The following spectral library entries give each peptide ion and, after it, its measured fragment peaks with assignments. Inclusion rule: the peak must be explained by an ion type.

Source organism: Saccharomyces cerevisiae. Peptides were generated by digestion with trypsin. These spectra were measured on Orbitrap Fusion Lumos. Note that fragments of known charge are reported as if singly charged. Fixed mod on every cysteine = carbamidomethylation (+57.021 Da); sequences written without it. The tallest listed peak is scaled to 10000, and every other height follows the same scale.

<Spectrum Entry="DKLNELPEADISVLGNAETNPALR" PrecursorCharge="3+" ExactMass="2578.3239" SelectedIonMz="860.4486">
<masses>201.123 227.103 298.140 339.203 413.167 439.266 456.293 526.252 570.337 600.299 613.284 671.385 696.357 713.383 782.411 800.427 871.465 939.477 985.507 1010.518 1025.504 1042.530 1125.544 1138.589 1155.613 1238.631 1254.677 1307.651 1325.663 1341.715 1406.721 1424.728</masses>
<heights>349 522 663 296 1747 432 1780 827 1030 632 365 2308 658 2788 380 3232 2029 705 2460 725 1985 10000 3584 878 4561 661 639 3076 1169 1229 499 945</heights>
<ion>"int(IS)" "b2-NH3" "int(PEA)" "b3-H2O" "int(PEAD)" "y4-NH3" "y4" "int(PEADI)" "y5" "b5" "int(PEADIS)" "y6" "b6-NH3" "b6" "y7-H2O" "y7" "y8" "b8" "y9" "b9" "y10-NH3" "y10" "b10" "y11-NH3" "y11" "b11" "y12" "b12-H2O" "b12" "y13" "b13-H2O" "b13"</ion>
</Spectrum>
Reliability: 99%